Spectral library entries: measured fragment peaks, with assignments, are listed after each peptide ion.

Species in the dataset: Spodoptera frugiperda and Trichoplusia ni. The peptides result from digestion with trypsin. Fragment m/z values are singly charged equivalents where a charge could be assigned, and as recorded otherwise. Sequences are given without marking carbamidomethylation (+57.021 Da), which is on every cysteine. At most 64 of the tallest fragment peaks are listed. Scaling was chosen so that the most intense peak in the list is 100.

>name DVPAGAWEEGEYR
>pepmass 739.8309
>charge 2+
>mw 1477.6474
141.10(17.4) [PA-28 internal]
159.09(2.5) [Imm-W]
167.06(1.6)
169.10(22.5) [PA internal]
171.37(1.6)
175.12(5.5) [y1]
187.11(22.6) [a2]
202.08(2.8)
215.10(5.9) [b2]
226.12(19.5) [PAG internal]
234.15(2.6)
247.11(1.8)
269.16(9.4)
297.16(22.1) [PAGA internal]
299.06(11.4)
321.16(2.3) [y2-17]
338.18(15.2) [y2]
347.23(2.5)
349.12(2.3)
355.07(1.9)
359.03(6.3)
455.24(2.3)
483.24(3.1)
524.24(12.4) [y4]
612.27(2.0)
653.29(16.5) [y5]
688.40(2.1)
731.38(2.2)
782.33(31.5) [y6]
801.50(2.5)
968.41(68.4) [y7]
1039.46(12.5)
1040.45(8.3)
1045.55(5.7)
1079.43(2.0)
1096.47(99.5) [y9]
1132.58(7.2)
1167.51(70.9) [y10]
1264.56(100.0) [y11]
1266.57(8.6)
Match probability: 99%

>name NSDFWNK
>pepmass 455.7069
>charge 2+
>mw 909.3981
120.08(100.0) [Imm-F]
129.07(7.8)
129.10(47.4) [y1-18]
130.06(3.9)
130.09(9.3) [y1-17]
136.08(41.6)
143.12(9.0)
147.04(5.2)
147.11(13.3) [y1]
157.06(10.2)
159.08(6.0)
159.09(44.1) [Imm-W]
174.09(21.7) [a2]
175.12(13.2)
185.06(5.4) [b2-17]
191.12(23.4)
202.08(10.0) [b2]
219.11(23.9)
226.12(11.8)
240.13(6.4)
244.13(8.3) [y2-17]
261.16(46.1) [y2]
274.19(5.8)
283.29(7.0)
299.10(6.5) [b3-18]
303.22(9.3)
312.16(6.1)
317.11(6.4) [b3]
345.68(7.1)
347.68(6.9)
360.12(7.2)
372.20(8.4)
385.07(5.8)
411.73(6.8)
428.27(7.4)
447.23(35.4) [y3]
475.79(7.7)
517.77(7.8)
562.26(7.0)
589.31(19.7)
594.31(39.6) [y4]
617.34(24.6)
661.35(25.8)
690.35(11.8)
691.36(47.4)
709.33(23.4) [y5]
761.40(8.0)
762.39(32.2)
796.37(8.2) [y6]
797.37(8.9)
806.35(13.0)
866.41(29.0)
Match probability: 99%